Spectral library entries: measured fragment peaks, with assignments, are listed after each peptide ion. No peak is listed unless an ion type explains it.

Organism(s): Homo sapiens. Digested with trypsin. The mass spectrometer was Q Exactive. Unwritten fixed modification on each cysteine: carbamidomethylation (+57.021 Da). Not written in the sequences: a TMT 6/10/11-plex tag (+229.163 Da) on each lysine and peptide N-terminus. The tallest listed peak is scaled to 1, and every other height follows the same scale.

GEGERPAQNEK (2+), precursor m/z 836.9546
230.170   1.00 "tag ion"
287.191   0.10 "b1"
376.275   0.28 "y1"
388.239   0.15 "a2"
416.234   0.21 "b2"
536.308   0.09 "y7^2+"
574.303   0.12 "a4"
602.296   0.27 "b4"
619.364   0.08 "y3"
629.341   0.11 "y9^2+"
730.398   0.06 "y4-NH3"
741.371   0.18 "b5-NH3"
747.419   0.06 "y4"
758.396   0.25 "b5"
827.943   0.07 "precursor-H2O^2+"
828.438   0.23 "precursor-NH3^2+"
909.463   0.07 "b7-NH3"
915.506   0.26 "y6"
1257.674   0.11 "y9"
1269.634   0.14 "a10"
1297.632   0.13 "b10"
Match probability: 99%

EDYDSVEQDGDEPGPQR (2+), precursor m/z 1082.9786
112.086   0.12 "immonium R-NH3"
155.081   0.11 "int(PG)"
158.092   0.10 "y1-NH3"
175.118   0.51 "y1"
226.118   0.17 "int(PQ)"
230.170   0.59 "tag ion"
331.218   0.20 "a1"
359.211   0.25 "b1"
380.192   0.19 "int(PGPQ)"
383.203   0.20 "y3-NH3"
440.224   0.19 "y4-NH3"
474.238   0.43 "b2"
537.278   0.33 "y5-NH3"
554.303   1.00 "y5"
609.306   0.13 "a3"
637.303   0.12 "b3"
665.336   0.15 "y6-H2O"
683.346   0.49 "y6"
752.326   0.62 "b4"
839.360   0.23 "b5"
855.395   0.37 "y8"
1067.474   0.24 "b7"
1098.486   0.10 "y10"
Match probability: 99%

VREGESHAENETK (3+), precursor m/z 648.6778
110.071   0.75 "immonium H"
230.170   1.00 "tag ion"
301.243   0.05 "a1"
329.238   0.06 "b1"
376.275   0.33 "y1"
444.242   0.06 "b6^2+"
477.323   0.21 "y2"
512.772   0.15 "b7^2+"
548.290   0.05 "b8^2+"
588.354   0.08 "y3-H2O"
606.365   0.10 "y3"
612.813   0.08 "b9^2+"
654.377   0.08 "b4-NH3"
669.833   0.06 "b10^2+"
720.408   0.14 "y4"
772.449   0.04 "a5"
783.418   0.08 "b5-NH3"
800.446   0.09 "b5"
849.453   0.14 "y5"
859.483   0.09 "a6"
869.469   0.05 "b6-H2O"
870.451   0.15 "b6-NH3"
887.474   0.08 "b6"
920.489   0.08 "y6"
Match probability: 99%